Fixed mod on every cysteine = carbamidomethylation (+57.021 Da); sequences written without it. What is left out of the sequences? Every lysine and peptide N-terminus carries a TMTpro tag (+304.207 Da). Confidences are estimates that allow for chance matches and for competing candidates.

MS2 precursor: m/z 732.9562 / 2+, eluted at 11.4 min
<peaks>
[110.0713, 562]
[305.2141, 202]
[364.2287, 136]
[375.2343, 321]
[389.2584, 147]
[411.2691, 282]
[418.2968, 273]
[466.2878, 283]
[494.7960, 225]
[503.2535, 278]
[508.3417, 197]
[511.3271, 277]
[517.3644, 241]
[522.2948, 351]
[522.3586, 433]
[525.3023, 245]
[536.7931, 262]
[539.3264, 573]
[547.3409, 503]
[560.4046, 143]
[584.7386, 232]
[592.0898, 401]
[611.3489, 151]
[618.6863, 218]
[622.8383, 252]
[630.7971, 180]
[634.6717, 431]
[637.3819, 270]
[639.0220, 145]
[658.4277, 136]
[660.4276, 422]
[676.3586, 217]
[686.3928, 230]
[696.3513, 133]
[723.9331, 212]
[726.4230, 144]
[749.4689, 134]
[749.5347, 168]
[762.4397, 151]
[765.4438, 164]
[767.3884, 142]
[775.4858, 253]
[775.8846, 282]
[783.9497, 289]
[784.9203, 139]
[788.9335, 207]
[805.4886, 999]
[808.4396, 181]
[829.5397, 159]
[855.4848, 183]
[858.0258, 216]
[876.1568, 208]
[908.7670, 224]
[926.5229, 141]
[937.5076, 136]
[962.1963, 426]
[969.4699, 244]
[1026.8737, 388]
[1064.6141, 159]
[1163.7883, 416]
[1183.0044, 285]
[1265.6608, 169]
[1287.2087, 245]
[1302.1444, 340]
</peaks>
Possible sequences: {"LEIPWAK": "80%"}
Observed mass: 1463.898 Da
Peak identities:
ion	m/z
y4	805.4886
b2	547.3409
y2	522.3586
b3	660.4276
b1	418.2968
tag ion	305.2141

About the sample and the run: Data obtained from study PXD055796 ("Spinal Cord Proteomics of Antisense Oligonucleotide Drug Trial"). This one is from Homo sapiens. Conditions of this sample: run type: fraction series; material: spinal cord tissue; extract: high-pH reversed-phase peptide fraction; fraction: 25. Cleavage enzyme: trypsin. MS instrument: Orbitrap Astral | fragmentation: HCD.